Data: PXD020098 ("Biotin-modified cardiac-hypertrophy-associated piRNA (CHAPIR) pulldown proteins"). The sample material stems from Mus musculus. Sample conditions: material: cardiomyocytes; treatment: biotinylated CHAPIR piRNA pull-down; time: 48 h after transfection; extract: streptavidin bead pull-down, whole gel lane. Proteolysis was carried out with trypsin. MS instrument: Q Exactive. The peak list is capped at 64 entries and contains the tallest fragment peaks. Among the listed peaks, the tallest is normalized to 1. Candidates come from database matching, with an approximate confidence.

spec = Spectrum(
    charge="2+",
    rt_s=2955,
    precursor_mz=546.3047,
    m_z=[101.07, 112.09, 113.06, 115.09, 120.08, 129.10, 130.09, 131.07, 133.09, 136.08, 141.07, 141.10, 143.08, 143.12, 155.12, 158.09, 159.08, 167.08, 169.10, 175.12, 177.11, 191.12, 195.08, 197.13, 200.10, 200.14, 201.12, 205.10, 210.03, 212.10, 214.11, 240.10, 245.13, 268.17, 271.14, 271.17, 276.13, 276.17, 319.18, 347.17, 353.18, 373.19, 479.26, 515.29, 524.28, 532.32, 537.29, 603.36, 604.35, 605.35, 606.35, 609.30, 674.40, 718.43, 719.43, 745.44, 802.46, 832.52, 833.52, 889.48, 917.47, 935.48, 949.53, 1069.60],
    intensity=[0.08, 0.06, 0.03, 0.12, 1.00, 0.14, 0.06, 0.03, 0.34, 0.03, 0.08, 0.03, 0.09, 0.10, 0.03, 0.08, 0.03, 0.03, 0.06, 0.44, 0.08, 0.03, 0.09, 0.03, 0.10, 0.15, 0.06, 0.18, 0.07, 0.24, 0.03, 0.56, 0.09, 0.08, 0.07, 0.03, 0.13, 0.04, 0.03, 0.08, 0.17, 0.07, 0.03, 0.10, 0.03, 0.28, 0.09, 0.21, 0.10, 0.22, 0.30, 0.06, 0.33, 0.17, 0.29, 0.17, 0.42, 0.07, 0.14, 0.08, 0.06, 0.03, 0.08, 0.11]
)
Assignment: AAFGAAAPFLR (0.99)
Calculated monoisotopic mass: 1090.5924 Da
Bonds covered: 7 of 10
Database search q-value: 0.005
Taxon: Mus musculus
Observed mass: 1090.595 Da
Cleavage: one end was not made by the enzyme
Residues the ladder does not order: P8-L10
Fragment ions: imm F = 120.08, y1 = 175.12, y8 = 802.46, y6 = 674.40, y4 = 532.32, y5 = 603.36, FG internal = 205.10, y7 = 745.44, AFG internal = 276.13, a2 = 115.09, GAA internal = 200.10, PF internal = 245.13, b2 = 143.08, y9 = 949.53, b4 = 347.17, y1-NH3 = 158.09, GAAA internal = 271.14, AP internal = 169.10, imm R-NH3 = 112.09, y2-NH3 = 271.17, a4 = 319.18, AP-CO internal = 141.10